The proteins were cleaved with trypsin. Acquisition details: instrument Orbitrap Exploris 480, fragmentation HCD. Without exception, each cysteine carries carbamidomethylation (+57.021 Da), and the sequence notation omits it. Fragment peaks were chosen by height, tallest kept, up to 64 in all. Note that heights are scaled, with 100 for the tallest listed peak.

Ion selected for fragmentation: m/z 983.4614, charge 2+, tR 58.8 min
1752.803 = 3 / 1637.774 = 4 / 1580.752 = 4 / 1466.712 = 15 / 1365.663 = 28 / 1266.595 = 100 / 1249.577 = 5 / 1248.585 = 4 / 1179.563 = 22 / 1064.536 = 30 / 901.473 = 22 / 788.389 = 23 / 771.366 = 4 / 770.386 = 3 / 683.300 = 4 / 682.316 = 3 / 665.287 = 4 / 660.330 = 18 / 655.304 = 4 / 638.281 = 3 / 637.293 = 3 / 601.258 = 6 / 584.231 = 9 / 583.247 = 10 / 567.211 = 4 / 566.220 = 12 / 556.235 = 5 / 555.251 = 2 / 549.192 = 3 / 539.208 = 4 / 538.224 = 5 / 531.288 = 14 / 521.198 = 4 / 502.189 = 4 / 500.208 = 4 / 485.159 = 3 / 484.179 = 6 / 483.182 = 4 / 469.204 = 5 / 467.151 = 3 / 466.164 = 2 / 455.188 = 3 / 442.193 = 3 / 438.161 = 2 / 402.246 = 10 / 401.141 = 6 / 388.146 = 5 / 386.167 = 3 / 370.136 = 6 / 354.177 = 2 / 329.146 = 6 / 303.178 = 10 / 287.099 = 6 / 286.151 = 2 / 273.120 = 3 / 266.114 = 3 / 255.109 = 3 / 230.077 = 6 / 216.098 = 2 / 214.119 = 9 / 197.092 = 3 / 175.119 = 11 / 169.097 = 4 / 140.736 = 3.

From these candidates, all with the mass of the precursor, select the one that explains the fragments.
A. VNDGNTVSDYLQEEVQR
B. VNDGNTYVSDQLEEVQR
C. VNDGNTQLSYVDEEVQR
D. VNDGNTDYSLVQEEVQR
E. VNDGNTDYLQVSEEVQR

A

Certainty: 99%
Peak annotations: [(175.119, "y1 +R"), (303.178, "y2 +Q"), (402.246, "y3 +V"), (531.288, "y4 +E"), (660.330, "y5 +E"), (788.389, "y6 +Q"), (901.473, "y7 +L"), (1064.536, "y8 +Y"), (1179.563, "y9 +D"), (1266.595, "y10 +S"), (1365.663, "y11 +V"), (1466.712, "y12 +T"), (1580.752, "y13 +N"), (1637.774, "y14 +G"), (1752.803, "y15 +D"), (214.119, "b2 +VN"), (329.146, "b3 +D"), (386.167, "b4 +G"), (500.208, "b5 +N"), (601.258, "b6 +T"), (286.151, "y2-NH3"), (771.366, "y6-NH3"), (1248.585, "y10-H2O"), (1249.577, "y10-NH3"), (197.092, "b2-NH3"), (483.182, "b5-NH3"), (583.247, "b6-H2O"), (584.231, "b6-NH3"), (682.316, "b7-H2O"), (683.300, "b7-NH3"), (216.098, "NT internal"), (230.077, "ND internal"), (255.109, "GNT-H2O internal"), (273.120, "GNT internal"), (287.099, "NDG internal"), (388.146, "DGNT internal"), (401.141, "NDGN internal")]